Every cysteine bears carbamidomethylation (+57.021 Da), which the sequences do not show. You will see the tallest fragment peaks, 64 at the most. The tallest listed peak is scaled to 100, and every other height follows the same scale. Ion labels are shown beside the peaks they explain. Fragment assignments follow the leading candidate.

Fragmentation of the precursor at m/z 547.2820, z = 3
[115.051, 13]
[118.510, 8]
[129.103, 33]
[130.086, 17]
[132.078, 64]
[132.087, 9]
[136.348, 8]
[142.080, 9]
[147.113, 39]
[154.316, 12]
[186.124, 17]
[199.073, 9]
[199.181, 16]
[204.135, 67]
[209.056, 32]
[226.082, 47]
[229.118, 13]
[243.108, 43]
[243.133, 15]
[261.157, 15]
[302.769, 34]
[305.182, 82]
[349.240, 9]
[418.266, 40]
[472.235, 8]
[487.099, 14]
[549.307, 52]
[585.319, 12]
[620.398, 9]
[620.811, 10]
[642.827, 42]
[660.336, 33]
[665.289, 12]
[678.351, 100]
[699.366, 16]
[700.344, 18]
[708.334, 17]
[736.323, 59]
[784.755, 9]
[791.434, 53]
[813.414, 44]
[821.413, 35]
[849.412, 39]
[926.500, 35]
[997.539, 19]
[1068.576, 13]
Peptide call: no peptide assigned
Measured neutral mass: 1638.824 Da

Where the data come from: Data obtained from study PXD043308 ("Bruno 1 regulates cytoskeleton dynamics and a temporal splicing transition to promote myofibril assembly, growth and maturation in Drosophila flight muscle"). Sampled organism(s): Drosophila melanogaster. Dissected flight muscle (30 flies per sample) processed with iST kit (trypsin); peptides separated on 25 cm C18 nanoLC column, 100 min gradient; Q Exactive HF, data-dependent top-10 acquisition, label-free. Enzyme: trypsin. Tandem mass spectra were obtained on Q Exactive HF by means of HCD fragmentation.